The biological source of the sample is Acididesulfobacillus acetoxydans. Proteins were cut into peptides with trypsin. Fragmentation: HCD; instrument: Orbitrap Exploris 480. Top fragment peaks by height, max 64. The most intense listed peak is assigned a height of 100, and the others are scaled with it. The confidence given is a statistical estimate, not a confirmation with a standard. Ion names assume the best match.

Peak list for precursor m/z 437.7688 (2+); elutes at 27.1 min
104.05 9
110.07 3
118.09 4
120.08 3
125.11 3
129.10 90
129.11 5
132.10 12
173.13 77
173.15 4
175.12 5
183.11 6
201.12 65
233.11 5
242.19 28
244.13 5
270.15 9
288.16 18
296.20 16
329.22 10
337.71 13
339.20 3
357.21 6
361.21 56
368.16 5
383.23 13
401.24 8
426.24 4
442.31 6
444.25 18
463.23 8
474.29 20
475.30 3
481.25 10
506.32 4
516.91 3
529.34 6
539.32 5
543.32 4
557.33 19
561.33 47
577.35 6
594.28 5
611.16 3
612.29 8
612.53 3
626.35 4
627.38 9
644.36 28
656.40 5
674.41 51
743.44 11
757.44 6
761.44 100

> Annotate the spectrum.
118.09 = y_1 +V, 233.11 = y_2 +D, 361.21 = y_3 +K, 474.29 = y_4 +L, 561.33 = y_5 +S, 674.41 = y_6 +L, 337.71 = y_6²⁺, 761.44 = y_7 +S, 201.12 = b_2 +IS, 401.24 = b_4 +LS, 543.32 = y_5-H2O, 656.40 = y_6-H2O, 743.44 = y_7-H2O, 183.11 = b_2-H2O, 296.20 = b_3-H2O, 383.23 = b_4-H2O, 173.13 = a_2, 242.19 = int LK, 244.13 = int KD, 270.15 = int SLS-H2O, 288.16 = int SLS, 329.22 = int SLK, 357.21 = int LKD, 442.31 = int LSLK, 444.25 = int SLKD

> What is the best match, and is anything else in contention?
1. ISLSLKDV (confidence 99%)

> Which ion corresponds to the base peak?
m/z 761.44 is labelled y_7, which refers to the last 7 residues (SLSLKDV), charge 1+.

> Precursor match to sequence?
+6.8 ppm, based on a calculated m/z of 437.7658.

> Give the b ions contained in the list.
b2 and b4.